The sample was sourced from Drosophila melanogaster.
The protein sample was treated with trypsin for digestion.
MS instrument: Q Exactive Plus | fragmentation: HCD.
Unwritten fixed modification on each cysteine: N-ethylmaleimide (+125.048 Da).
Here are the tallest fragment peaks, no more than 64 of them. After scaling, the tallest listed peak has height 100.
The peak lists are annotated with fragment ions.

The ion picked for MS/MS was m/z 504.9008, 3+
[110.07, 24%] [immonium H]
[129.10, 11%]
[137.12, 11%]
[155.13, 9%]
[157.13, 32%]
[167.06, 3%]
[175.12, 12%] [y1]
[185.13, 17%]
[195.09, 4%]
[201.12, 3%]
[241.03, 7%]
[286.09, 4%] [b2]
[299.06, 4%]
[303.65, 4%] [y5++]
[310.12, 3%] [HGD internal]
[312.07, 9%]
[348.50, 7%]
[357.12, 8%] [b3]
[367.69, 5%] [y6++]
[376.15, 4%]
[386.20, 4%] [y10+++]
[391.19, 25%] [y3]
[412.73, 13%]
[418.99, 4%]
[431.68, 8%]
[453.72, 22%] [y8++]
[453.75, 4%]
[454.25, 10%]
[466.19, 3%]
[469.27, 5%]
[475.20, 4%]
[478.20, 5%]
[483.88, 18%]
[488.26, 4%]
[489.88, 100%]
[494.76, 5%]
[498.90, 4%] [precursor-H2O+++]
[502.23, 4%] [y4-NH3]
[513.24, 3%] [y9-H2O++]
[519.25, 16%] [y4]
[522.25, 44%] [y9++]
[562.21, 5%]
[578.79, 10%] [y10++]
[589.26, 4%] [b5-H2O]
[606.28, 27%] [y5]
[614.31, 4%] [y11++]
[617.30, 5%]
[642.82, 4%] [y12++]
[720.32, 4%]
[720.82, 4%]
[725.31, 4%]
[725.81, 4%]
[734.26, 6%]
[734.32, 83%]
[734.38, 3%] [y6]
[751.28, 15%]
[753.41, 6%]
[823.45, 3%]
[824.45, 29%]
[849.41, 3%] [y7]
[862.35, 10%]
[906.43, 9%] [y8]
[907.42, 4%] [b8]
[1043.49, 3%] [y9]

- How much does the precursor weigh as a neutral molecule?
  A neutral mass of 1511.681 Da follows from (m/z − 1.00728) × 3.

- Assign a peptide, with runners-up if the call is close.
  CGAIHGDKSQSER 99%